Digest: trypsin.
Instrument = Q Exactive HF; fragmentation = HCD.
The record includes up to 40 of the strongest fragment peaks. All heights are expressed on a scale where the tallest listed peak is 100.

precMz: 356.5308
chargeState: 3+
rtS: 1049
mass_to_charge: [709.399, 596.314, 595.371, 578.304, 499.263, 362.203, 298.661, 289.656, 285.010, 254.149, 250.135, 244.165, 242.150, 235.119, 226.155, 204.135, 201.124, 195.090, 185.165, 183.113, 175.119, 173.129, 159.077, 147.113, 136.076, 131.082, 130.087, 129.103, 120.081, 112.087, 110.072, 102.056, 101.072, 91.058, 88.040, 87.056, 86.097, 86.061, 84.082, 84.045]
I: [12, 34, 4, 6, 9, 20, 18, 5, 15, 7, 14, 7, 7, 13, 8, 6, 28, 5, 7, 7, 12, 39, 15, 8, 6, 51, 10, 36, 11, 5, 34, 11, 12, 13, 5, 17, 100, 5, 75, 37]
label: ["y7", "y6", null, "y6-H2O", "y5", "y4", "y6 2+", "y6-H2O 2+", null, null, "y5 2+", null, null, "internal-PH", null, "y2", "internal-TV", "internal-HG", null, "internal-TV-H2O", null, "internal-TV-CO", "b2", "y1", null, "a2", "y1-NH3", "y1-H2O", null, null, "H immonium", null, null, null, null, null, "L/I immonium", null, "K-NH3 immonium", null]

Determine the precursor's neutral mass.
Result 1066.571 Da; calc: (m/z − 1.00728) × 3.

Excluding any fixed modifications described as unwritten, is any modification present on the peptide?
No, nothing to report.

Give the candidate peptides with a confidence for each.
{"SATVLPHGTGK": "99%"}

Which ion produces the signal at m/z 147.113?
The peak at m/z 147.113 belongs to y1, i.e. the last residue (K), charge 1+.

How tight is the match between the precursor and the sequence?
The calculated value is m/z 356.5330, and the resulting error is -6.1 ppm.